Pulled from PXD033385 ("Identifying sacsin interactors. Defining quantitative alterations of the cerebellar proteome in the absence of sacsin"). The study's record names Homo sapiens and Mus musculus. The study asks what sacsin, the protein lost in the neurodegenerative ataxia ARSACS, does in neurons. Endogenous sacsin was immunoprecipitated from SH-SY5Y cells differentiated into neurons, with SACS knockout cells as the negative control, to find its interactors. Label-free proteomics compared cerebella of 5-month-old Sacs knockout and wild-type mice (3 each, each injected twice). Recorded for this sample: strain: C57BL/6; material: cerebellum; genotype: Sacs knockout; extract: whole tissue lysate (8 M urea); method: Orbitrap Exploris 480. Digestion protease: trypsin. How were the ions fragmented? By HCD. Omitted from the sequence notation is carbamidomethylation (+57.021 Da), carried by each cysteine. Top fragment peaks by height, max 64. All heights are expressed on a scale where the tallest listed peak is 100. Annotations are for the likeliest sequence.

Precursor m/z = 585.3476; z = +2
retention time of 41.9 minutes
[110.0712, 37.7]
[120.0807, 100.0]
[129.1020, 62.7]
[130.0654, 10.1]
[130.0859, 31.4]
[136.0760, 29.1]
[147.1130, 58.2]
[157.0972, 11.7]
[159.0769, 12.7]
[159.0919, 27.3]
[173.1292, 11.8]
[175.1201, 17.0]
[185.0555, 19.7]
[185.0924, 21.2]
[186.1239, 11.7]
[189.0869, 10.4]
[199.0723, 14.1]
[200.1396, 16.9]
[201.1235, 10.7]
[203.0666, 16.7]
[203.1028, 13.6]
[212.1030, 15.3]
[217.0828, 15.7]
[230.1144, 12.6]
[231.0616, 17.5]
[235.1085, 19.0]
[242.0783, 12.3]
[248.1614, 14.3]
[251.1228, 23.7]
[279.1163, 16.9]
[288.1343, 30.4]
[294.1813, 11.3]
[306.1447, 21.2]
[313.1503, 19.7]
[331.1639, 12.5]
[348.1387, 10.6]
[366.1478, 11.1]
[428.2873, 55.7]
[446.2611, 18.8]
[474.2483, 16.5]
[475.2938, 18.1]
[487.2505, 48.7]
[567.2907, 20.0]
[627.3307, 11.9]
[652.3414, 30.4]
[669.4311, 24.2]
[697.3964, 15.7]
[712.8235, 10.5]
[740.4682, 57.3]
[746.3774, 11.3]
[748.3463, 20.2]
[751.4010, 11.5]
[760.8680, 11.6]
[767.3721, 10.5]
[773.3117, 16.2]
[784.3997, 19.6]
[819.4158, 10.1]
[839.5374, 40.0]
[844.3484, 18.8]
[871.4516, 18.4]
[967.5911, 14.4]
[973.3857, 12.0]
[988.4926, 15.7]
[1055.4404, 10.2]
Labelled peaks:
147.11 → y1 +K
428.29 → y4 +PAL
669.43 → y6 +LQ
740.47 → y7 +A
839.54 → y8 +V
967.59 → y9 +Q
203.10 → b2 +TT
331.16 → b3 +Q
129.10 → y1-18
130.09 → y1-17
185.09 → b2-18
313.15 → b3-18
Best match: TTQVALQPALK, probability 0.99
Elemental formula: C52H92N14O16; Precursor error: -0.8 ppm; Bond coverage: 6 of 10; Source protein: Superoxide dismutase [Mn], mitochondrial (Sod2, P09671); Position in protein: 79-89; Taxon: Mus musculus; Termini: one end was not made by the enzyme; Residues whose order the peaks leave open: L6-Q7, P8-L10